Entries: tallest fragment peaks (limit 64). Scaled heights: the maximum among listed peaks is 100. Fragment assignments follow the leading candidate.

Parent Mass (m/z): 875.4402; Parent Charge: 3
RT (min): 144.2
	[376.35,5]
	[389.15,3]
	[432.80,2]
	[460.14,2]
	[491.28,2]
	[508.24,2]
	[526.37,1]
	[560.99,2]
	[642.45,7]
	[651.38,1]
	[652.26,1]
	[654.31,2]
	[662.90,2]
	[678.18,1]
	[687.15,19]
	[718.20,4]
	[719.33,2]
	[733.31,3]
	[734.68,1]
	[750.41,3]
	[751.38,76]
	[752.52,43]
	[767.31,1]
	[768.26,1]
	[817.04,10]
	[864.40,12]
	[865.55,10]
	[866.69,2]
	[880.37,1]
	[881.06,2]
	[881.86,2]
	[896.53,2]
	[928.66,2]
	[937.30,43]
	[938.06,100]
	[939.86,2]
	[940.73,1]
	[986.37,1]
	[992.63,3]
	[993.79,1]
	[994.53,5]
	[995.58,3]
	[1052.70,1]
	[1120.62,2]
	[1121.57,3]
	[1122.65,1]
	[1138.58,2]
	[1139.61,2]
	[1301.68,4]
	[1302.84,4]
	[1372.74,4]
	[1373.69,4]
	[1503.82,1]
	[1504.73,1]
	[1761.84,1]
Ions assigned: 654.31 [y3 +YDK(tmt)]; 751.38 [y4 +P]; 864.40 [y5 +L]; 992.63 [y6 +Q]; 1121.57 [y7 +E]; 718.20 [b4]; 994.53 [b6 +FE]; 1138.58 [b8 +GS]; 1301.68 [b9 +Y]; 1372.74 [b10 +A]; 687.15 [b10 2+]; 817.04 [b12 2+ +ME]; 937.30 [b14 2+ +QL]; 733.31 [y4-H2O]; 642.45 [b9-H2O 2+]; 928.66 [b14-H2O 2+]; 719.33 [b4 M+1]; 993.79 [y6 M+1]; 995.58 [b6 M+1]; 1122.65 [y7 M+1]; 1139.61 [b8 M+1]; 1302.84 [b9 M+1]; 1373.69 [b10 M+1]
Top hit: (tmt)-YDPLFEGSYAMEQLPYDK(tmt) (prob. 0.99)
Explained intensity: 51%
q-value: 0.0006
Protein: Regulator of MON1-CCZ1 complex N-terminal domain-containing protein (PAPYR_3464, A0ABQ8UPP9)
Location: 543-560
Taxon: Paratrimastix pyriformis
Measured neutral mass: 2623.299 Da
Residues the ladder does not order: Y1-L4, F5-E6, G7-S8, Y16-K18

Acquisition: The analysed material came from Paratrimastix pyriformis. The sample: material: cells; tmt channels: differential centrifugation subcellular fractions (LOPIT). Proteins were cut into peptides with trypsin. The fragmentation method was CID, and the measurements were made on Orbitrap Fusion. Fragment m/z values are accurate only to about 0.5.